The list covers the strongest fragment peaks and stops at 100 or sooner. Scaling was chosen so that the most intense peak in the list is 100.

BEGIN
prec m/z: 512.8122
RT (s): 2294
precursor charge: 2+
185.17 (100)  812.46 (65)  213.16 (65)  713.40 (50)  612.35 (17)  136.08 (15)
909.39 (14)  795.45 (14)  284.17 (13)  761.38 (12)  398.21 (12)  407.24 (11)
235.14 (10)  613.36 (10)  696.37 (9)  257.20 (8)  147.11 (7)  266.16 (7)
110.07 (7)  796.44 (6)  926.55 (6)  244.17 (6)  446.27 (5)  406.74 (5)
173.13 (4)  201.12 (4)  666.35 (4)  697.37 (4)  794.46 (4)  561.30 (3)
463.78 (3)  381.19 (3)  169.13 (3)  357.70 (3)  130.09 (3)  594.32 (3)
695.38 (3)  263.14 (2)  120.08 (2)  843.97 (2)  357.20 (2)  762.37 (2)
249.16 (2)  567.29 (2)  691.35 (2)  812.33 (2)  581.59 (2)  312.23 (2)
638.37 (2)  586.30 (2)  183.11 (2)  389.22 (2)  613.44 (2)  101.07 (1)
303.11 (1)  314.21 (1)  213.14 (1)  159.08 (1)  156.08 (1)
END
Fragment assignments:
| m/z | ion |
|---|---|
| 147.11 | y1 |
| 284.17 | y2 |
| 398.21 | y3 |
| 612.35 | y5 |
| 713.40 | y6 |
| 357.20 | y6(2+) |
| 812.46 | y7 |
| 406.74 | y7(2+) |
| 213.16 | b2 |
| 312.23 | b3 |
| 130.09 | y1-17 |
| 266.16 | y2-18 |
| 381.19 | y3-17 |
| 695.38 | y6-18 |
| 696.37 | y6-17 |
| 794.46 | y7-18 |
| 185.17 | a2 |
| 173.13 | int VT-28 |
| 183.11 | int VT-18 |
| 201.12 | int VT |
| 110.07 | Imm-H |
Best match: VIVTTLNHK - very strong
Molecular formula: C46H81N13O13 | Calculated monoisotopic mass: 1023.6077 Da | Precursor error: +2.1 ppm | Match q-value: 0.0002 | Protein: Male fertility factor kl3 (kl-3, A8Y5B7) | Residues: 3586-3594 | Protein's organism: Drosophila melanogaster | Residues whose order the peaks leave open: V1-I2, T5-L6

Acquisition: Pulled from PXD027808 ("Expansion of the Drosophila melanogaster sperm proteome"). Organism(s): Drosophila melanogaster. Sample details: strain: w1118; material: sperm from seminal vesicles; time: 7 days old; medium: cornmeal medium. Cleavage enzyme: trypsin. Instrument | Q Exactive.